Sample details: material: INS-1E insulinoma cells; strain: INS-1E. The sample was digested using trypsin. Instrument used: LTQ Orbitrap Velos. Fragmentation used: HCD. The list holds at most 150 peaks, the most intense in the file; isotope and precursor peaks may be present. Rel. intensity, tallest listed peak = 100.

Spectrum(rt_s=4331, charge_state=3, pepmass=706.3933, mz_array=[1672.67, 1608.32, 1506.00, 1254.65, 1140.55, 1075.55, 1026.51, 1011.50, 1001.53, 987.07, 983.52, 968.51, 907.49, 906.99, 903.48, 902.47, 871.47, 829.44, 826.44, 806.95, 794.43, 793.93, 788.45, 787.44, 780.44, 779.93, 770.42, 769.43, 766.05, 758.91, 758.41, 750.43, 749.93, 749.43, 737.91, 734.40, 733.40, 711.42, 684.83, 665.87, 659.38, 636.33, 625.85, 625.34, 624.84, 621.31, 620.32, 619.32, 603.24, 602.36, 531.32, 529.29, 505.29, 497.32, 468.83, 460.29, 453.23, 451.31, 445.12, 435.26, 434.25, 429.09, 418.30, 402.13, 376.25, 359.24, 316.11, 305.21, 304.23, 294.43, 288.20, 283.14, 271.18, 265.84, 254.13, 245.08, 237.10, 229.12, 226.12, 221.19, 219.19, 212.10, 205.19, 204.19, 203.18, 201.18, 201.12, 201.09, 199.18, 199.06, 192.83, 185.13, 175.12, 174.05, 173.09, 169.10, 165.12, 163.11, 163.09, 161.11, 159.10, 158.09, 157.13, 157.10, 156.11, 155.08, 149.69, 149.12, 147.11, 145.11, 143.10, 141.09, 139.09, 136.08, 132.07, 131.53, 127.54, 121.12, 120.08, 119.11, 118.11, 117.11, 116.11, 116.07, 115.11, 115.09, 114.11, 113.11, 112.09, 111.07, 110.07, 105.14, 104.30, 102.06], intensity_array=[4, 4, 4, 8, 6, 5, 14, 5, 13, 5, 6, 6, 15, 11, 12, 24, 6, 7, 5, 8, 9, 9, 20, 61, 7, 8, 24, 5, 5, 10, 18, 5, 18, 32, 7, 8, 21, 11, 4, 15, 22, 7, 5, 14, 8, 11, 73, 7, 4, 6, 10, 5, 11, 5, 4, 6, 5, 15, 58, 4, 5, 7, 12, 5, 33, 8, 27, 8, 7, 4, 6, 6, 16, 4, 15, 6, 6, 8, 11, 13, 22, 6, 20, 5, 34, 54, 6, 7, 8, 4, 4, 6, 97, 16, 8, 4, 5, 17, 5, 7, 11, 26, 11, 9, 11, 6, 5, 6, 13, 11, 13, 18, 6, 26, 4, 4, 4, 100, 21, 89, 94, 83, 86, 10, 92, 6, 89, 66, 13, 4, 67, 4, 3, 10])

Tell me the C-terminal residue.
R (arginine).

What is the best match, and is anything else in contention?
(+304.21)-AEDLLNRVDQGAATALR
How sure: 99%

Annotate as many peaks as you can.
102.06 -> imm. E; 112.09 -> imm. R-NH3; 113.11 -> tag reporter; 114.11 -> tag reporter; 115.11 -> tag reporter; 116.11 -> tag reporter; 117.11 -> tag reporter; 118.11 -> tag reporter; 119.11 -> tag reporter; 121.12 -> tag reporter; 155.08 -> AT-H2O internal; 157.13 -> AL-CO internal; 158.09 -> y_1-NH3; 173.09 -> AT internal; 175.12 -> y_1; 185.13 -> AL internal; 201.12 -> DL-CO internal; 229.12 -> DL internal; 245.08 -> ED internal; 271.18 -> y_2-NH3; 288.20 -> y_2; 305.21 -> intact tag; 359.24 -> y_3; 376.25 -> b_1; 460.29 -> y_4; 497.32 -> LLNR internal; 505.29 -> b_2; 531.32 -> y_5; 602.36 -> y_6; 620.32 -> b_3; 621.31 -> b_3 iso1; 636.33 -> y_12++; 659.38 -> y_7; 665.87 -> b_9++; 733.40 -> b_4; 734.40 -> b_4 iso1; 749.43 -> y_14++; 749.93 -> y_14++ iso1; 750.43 -> y_14++ iso2; 758.41 -> b_11++; 758.91 -> b_11++ iso1; 769.43 -> y_8-H2O; 770.42 -> y_8-NH3; 787.44 -> y_8; 788.45 -> y_8 iso1; 793.93 -> b_12++; 794.43 -> b_12++ iso1; 806.95 -> y_15++; 829.44 -> b_13++; 871.47 -> y_16++; 902.47 -> y_9; 903.48 -> y_9 iso1; 906.99 -> b_15-NH3++; 907.49 -> b_15-NH3++ iso1; 983.52 -> y_10-H2O; 1001.53 -> y_10; 1254.65 -> y_12-NH3